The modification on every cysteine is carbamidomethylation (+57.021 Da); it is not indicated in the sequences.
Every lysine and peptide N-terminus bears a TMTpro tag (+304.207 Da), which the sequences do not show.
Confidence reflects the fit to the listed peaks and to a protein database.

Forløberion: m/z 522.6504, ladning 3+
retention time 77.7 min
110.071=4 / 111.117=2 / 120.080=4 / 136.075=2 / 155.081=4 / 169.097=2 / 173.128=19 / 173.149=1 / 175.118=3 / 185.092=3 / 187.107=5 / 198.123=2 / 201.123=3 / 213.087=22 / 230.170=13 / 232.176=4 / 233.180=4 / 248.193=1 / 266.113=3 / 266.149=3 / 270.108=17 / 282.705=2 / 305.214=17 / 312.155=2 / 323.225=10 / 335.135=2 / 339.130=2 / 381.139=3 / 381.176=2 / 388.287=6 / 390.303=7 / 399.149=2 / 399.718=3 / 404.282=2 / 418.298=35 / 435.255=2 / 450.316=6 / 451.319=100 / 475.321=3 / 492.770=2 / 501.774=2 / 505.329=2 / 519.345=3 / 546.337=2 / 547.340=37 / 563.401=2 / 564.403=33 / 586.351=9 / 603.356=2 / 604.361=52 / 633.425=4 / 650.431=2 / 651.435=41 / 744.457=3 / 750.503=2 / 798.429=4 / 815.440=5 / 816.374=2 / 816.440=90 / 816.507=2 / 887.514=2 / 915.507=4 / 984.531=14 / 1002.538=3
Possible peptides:
1. LEGPDVSLK (prob. 99%)
PTMs: only the fixed ones
Molecular formula: C58[13C]14H122N12[15N]4O21
Calculated monoisotopic mass: 1564.9322 Da
Precursor mass error: -1.8 ppm
Matched intensity: 83%
Bond coverage: 7 of 8
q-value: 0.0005
Protein match: Neuroblast differentiation-associated protein AHNAK (AHNAK, Q09666)
Protein's organism: Homo sapiens
Measured neutral mass: 1564.929 Da
Marked peaks:
110.071=4 n/a / 111.117=2 n/a / 120.080=4 n/a / 136.075=2 n/a / 155.081=4 int(GP) / 169.097=2 int(VS-H2O) / 173.128=19 int(SL-CO) / 173.149=1 n/a / 175.118=3 n/a / 185.092=3 int(PD-CO) / 187.107=5 int(VS) / 198.123=2 n/a / 201.123=3 int(SL) / 213.087=22 int(PD) / 230.170=13 n/a / 232.176=4 n/a / 233.180=4 n/a / 248.193=1 n/a / 266.113=3 n/a / 266.149=3 n/a / 270.108=17 int(GPD) / 282.705=2 y2++ / 305.214=17 tag ion / 312.155=2 int(PDV) / 323.225=10 n/a / 335.135=2 n/a / 339.130=2 n/a / 381.139=3 n/a / 381.176=2 n/a / 388.287=6 n/a / 390.303=7 a1 / 399.149=2 int(EGPD) / 399.718=3 n/a / 404.282=2 n/a / 418.298=35 b1 / 435.255=2 n/a / 450.316=6 n/a / 451.319=100 y1 / 475.321=3 n/a / 492.770=2 n/a / 501.774=2 n/a / 505.329=2 n/a / 519.345=3 a2 / 546.337=2 n/a / 547.340=37 b2 / 563.401=2 n/a / 564.403=33 y2 / 586.351=9 b3-H2O / 603.356=2 n/a / 604.361=52 b3 / 633.425=4 y3-H2O / 650.431=2 n/a / 651.435=41 y3 / 744.457=3 n/a / 750.503=2 y4 / 798.429=4 b5-H2O / 815.440=5 n/a / 816.374=2 n/a / 816.440=90 b5 / 816.507=2 n/a / 887.514=2 a6 / 915.507=4 b6 / 984.531=14 b7-H2O / 1002.538=3 b7

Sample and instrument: Material from Homo sapiens was analysed. The proteins had been digested by trypsin. Peptides were fragmented with HCD and the spectra were recorded on Orbitrap Exploris 480.